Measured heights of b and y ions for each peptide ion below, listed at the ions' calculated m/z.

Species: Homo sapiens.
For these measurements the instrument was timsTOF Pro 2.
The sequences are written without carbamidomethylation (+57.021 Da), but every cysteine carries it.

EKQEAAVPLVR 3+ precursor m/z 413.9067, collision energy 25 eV
    258.145:72 b2
    386.203:76 b3
    483.766:100 b9^2
    491.788:95 y9^2
    533.301:81 b10^2
    555.835:60 y10^2
    583.393:71 y5
    654.430:93 y6
    725.467:69 y7
    854.509:45 y8
    966.525:45 b9

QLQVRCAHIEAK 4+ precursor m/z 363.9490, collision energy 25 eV
    347.193:100 y3
    370.208:99 b3
    414.705:73 y7^2
    460.277:85 y4
    542.290:82 y9^2
    597.336:36 y5
    606.319:76 y10^2
    625.378:49 b5
    668.373:41 y6
    828.403:48 y7

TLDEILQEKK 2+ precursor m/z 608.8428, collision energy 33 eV
    330.166:21 b3
    404.250:55 y3
    459.209:25 b4
    532.309:51 y4
    572.293:43 b5
    645.393:88 y5
    685.377:12 b6
    758.477:60 y6
    887.520:55 y7
    1002.547:100 y8